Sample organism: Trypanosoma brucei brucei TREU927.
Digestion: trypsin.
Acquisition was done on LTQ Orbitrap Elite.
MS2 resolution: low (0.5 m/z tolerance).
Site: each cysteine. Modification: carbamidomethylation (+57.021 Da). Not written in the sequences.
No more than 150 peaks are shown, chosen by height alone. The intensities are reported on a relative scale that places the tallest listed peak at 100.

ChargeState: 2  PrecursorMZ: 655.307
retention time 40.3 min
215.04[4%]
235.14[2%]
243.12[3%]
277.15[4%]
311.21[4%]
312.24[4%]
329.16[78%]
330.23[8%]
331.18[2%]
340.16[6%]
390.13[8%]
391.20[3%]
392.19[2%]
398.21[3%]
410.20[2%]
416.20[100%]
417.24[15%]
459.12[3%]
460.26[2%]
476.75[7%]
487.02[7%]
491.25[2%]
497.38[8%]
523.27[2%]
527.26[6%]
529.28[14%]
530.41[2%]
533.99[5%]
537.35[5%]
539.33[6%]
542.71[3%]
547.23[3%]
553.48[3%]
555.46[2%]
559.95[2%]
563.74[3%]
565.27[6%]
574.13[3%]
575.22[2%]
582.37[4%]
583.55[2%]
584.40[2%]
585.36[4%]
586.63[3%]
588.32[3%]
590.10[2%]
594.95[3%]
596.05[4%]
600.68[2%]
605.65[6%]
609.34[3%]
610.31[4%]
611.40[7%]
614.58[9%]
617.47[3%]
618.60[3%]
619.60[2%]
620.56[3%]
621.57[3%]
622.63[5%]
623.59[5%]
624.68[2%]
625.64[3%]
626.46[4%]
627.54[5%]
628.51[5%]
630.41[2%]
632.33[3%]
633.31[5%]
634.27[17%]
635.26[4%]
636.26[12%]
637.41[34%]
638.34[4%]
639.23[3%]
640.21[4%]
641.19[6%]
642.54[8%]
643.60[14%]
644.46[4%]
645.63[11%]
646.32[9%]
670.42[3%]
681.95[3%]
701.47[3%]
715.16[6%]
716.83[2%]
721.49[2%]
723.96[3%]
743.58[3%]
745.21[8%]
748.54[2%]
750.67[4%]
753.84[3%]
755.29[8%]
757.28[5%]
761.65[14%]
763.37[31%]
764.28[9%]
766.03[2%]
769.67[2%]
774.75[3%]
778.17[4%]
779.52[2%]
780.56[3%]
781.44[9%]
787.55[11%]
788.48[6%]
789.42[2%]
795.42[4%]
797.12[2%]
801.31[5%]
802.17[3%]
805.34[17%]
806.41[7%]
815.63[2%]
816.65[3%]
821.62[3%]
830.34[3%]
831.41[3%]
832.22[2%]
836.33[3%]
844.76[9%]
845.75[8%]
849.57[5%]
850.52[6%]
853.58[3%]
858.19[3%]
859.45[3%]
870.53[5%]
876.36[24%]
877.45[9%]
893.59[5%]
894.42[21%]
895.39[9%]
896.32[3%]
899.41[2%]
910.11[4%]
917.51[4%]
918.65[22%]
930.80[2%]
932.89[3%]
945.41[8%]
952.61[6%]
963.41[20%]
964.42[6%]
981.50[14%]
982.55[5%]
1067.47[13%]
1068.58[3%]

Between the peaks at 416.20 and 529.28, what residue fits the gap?
Taking the difference yields 113.08, in agreement with leucine or isoleucine (L/I), residue mass 113.08.

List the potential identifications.
ELDFM(+15.99)ELSPGR
Est. probability: 99%

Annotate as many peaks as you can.
y3 +PGR = 329.16, y4 +S = 416.20, y5 +L = 529.28, y7 +M(+15.99)E = 805.34, y9 +DF = 1067.47, b2 +EL = 243.12, b6 = 781.44, b7 +L = 894.42, b8 +S = 981.50, y3-H2O = 311.21, y4-H2O = 398.21, b3-H2O = 340.16, b5-H2O = 634.27, b6-H2O = 763.37, b7-H2O = 876.36, b8-H2O = 963.41, prec-H2O++ = 646.32, y4 M+1 = 417.24, y5 M+1 = 530.41, b5-H2O M+1 = 635.26, b6-H2O M+1 = 764.28, y7 M+1 = 806.41, b7-H2O M+1 = 877.45, b7 M+1 = 895.39, b8-H2O M+1 = 964.42, b8 M+1 = 982.55, y9 M+1 = 1068.58

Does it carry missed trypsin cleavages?
Zero.

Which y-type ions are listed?
y3, y4, y5, y7 and y9.